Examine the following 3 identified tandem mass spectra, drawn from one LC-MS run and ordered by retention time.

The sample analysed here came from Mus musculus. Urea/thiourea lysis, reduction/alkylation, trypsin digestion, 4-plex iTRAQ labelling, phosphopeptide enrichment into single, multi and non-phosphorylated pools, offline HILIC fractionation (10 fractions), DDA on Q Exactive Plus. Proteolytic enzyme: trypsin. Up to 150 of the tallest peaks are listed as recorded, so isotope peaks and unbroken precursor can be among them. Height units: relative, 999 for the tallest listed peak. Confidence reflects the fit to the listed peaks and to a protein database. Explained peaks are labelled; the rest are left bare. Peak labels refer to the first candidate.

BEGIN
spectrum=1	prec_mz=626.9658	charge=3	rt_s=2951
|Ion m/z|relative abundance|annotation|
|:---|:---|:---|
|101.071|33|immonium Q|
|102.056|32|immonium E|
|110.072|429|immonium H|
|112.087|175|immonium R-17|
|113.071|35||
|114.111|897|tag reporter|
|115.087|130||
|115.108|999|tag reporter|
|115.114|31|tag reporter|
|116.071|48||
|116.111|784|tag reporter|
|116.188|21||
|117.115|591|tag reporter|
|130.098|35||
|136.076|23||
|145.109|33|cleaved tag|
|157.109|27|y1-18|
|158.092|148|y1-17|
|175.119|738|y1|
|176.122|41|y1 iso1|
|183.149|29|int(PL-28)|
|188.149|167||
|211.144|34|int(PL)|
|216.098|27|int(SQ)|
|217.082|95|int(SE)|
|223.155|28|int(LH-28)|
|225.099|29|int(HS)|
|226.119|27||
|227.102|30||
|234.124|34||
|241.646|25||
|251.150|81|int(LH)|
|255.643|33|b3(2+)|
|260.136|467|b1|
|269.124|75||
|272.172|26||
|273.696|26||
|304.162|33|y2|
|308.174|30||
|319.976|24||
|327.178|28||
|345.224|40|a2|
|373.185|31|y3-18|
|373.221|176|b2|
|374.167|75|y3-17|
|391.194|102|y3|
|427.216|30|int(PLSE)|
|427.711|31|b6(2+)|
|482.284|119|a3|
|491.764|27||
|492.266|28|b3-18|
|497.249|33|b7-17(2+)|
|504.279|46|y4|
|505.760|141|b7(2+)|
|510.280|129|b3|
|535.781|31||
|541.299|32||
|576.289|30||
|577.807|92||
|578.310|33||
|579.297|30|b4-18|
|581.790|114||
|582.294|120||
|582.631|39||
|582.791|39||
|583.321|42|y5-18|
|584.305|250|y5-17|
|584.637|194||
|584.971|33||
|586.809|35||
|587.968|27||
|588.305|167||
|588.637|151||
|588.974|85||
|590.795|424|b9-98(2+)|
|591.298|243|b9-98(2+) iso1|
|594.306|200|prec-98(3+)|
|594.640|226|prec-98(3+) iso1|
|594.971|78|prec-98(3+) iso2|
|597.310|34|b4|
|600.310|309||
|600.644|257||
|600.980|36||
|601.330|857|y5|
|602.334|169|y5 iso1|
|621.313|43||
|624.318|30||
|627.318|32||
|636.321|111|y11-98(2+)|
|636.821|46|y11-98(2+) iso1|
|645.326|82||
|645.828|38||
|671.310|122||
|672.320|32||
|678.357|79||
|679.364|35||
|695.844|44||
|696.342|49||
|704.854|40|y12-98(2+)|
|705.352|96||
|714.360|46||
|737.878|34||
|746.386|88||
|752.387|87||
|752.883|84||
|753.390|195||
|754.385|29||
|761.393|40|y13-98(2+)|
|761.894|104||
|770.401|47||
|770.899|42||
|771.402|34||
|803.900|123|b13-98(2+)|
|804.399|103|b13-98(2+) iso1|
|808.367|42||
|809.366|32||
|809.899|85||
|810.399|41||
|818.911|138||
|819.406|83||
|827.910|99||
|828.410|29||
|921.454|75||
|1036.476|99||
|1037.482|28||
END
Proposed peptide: [iTRAQ4plex]-DLHSQERST[Phospho]PLSER
Probability: 95%

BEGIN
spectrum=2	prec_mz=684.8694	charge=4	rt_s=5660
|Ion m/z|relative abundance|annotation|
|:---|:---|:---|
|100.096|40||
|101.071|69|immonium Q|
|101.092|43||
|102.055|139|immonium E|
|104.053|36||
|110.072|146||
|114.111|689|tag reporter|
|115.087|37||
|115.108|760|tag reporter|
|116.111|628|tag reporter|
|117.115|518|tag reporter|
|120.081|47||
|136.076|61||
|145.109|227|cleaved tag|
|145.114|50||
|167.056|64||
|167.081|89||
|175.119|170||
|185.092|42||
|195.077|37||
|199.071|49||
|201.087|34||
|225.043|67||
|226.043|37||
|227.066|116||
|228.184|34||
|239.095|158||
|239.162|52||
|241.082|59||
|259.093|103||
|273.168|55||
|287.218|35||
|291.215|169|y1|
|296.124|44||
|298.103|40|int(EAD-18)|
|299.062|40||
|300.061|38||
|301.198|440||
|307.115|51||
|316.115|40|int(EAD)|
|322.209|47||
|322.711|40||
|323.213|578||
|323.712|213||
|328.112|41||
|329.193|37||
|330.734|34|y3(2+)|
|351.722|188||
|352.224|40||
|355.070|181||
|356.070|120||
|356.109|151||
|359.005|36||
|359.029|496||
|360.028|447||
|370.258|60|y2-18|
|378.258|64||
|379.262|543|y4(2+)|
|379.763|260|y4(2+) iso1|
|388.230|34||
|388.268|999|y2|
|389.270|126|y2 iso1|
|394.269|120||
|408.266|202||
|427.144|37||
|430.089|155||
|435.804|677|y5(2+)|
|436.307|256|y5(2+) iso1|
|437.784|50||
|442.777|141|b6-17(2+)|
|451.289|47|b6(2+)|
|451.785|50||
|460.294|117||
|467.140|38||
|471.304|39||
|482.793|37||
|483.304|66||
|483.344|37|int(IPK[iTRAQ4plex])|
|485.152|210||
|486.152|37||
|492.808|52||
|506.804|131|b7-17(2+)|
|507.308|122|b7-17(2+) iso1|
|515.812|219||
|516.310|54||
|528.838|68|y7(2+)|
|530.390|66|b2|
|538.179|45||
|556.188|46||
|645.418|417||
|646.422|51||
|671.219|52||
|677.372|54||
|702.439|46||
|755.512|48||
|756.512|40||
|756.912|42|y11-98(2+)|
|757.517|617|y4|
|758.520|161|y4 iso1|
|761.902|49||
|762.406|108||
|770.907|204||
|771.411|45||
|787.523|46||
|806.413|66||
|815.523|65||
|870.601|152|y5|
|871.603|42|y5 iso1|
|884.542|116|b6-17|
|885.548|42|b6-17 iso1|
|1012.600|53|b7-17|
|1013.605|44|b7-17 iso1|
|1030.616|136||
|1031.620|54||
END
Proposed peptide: [iTRAQ4plex]-LK[iTRAQ4plex]NGLSQPS[Phospho]EEEADIPK[iTRAQ4plex]PK[iTRAQ4plex]
Probability: 98%
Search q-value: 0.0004; Taxon: Mus musculus

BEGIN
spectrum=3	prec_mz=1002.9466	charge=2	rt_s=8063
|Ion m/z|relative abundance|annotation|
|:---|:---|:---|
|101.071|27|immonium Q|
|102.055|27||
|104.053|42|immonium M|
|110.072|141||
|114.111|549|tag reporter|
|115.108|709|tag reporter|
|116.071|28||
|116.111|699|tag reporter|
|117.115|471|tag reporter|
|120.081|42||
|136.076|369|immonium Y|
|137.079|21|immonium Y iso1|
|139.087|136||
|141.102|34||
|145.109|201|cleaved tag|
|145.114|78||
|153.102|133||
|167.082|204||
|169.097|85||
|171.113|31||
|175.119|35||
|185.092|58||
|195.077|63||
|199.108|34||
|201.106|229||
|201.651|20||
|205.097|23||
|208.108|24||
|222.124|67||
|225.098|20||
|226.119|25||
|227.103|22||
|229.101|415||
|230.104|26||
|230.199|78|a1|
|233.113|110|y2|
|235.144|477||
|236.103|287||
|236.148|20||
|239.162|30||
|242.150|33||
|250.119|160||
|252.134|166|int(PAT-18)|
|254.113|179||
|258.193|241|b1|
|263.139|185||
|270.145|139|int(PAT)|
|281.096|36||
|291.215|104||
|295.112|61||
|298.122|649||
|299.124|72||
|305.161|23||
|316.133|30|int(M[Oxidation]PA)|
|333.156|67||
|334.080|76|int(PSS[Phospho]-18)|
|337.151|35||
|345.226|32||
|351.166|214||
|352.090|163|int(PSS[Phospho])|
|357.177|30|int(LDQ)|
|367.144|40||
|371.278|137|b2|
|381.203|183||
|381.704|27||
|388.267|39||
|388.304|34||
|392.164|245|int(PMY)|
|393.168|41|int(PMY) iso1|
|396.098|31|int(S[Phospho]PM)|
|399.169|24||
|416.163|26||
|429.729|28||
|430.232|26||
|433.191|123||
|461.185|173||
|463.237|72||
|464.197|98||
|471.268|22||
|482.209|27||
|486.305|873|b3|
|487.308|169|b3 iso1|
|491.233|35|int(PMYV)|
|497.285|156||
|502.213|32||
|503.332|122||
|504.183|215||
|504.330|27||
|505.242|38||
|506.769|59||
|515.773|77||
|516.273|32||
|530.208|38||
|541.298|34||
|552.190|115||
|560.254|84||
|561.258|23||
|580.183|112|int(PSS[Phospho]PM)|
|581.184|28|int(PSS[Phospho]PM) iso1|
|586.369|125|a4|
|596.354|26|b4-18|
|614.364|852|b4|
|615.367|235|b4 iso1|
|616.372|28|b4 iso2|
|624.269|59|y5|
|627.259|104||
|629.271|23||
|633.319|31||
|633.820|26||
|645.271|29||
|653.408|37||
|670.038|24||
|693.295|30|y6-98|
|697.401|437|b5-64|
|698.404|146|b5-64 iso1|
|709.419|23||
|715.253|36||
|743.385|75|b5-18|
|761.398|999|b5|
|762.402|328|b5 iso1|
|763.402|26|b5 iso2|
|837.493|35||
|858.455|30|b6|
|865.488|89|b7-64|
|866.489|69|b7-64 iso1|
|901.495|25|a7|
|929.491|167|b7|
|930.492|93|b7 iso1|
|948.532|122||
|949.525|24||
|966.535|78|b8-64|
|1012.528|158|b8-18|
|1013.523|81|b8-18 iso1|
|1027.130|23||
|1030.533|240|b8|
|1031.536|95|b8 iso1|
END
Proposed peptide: [iTRAQ4plex]-ILDQM[Oxidation]PATPSS[Phospho]PMYVD
Probability: 90%
Next best: [iTRAQ4plex]-ILDQM[Oxidation]PATPS[Phospho]SPMYVD - 5%
Positional isomers that this scan does not fully resolve.
Taxon: Mus musculus